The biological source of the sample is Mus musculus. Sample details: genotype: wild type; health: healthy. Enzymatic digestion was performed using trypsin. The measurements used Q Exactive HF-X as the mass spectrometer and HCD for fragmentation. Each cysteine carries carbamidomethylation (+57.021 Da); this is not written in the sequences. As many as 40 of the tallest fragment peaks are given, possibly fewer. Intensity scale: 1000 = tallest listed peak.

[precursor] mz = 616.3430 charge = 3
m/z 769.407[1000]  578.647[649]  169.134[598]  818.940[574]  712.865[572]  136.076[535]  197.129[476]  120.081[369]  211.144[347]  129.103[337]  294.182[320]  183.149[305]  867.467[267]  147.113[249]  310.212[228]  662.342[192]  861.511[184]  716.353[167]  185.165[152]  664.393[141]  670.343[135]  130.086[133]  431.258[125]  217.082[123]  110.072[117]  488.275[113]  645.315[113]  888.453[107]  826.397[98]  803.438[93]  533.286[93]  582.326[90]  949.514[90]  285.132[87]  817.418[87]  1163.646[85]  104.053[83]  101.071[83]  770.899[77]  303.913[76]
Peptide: LPVLTCTLQLREEFK
Estimated confidence: 0.99
Close rivals: none
Mods: only the fixed ones | Molecular formula: C83H139N21O24S | Theoretical neutral mass: 1846.0023 Da | Mass error: +2.7 ppm | Explained intensity: 73% | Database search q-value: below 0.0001 | Source protein: Pyridoxal-dependent decarboxylase domain-containing protein 1 (Pdxdc1, Q99K01) | Taxon: Mus musculus | Neutral mass: 1846.007 Da | Order not fixed by the main ion series: T7-L8, Q9-E13
Ion assignments:
101.071  Imm-Q
120.081  Imm-F
129.103  y_1-H2O+
130.086  y_1-NH3+
147.113  y_1+
169.134  internal PV-CO
183.149  a_2+
197.129  internal PV
211.144  b_2+
294.182  y_2+
310.212  b_3+
578.647  y_14+++
582.326  y_9++
662.342  y_10++
712.865  y_11++
769.407  y_12++
803.438  y_6-H2O+
818.940  y_13++
867.467  y_14++
949.514  y_7+
1163.646  y_9+